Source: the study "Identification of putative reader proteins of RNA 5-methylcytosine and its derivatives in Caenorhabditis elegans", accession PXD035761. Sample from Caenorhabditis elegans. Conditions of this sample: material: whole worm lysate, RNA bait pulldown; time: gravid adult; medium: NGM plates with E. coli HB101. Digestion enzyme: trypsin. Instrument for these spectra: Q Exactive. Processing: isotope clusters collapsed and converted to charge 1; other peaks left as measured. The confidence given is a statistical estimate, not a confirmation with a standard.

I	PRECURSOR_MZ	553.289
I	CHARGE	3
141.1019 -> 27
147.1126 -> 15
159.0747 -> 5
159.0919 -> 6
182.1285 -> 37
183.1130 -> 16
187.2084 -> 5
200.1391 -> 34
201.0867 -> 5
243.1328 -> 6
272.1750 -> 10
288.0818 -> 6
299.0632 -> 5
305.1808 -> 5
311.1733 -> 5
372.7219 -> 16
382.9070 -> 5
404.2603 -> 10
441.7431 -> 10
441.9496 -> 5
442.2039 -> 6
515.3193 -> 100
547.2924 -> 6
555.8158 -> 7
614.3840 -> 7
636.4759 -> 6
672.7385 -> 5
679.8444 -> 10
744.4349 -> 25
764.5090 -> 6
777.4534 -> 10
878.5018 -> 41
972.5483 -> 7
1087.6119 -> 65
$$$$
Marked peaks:
147.1126 y1 +K
404.2603 y3 +TR
744.4349 y6 +PKD
372.7219 y6++
972.5483 y8 +ID
679.8444 y12++
555.8158 y10-H2O++
272.1750 a2
547.2924 precursor-H2O+++
288.0818 DDG internal
159.0919 immonium W
Peptide call: LWDDGVIDPKDTRK [0.90]
Calculated monoisotopic mass: 1656.8471 Da; Matched intensity: 22%; Backbone bonds with an ion: 5 of 13; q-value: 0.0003; Organism: Caenorhabditis elegans; Neutral mass: 1656.845 Da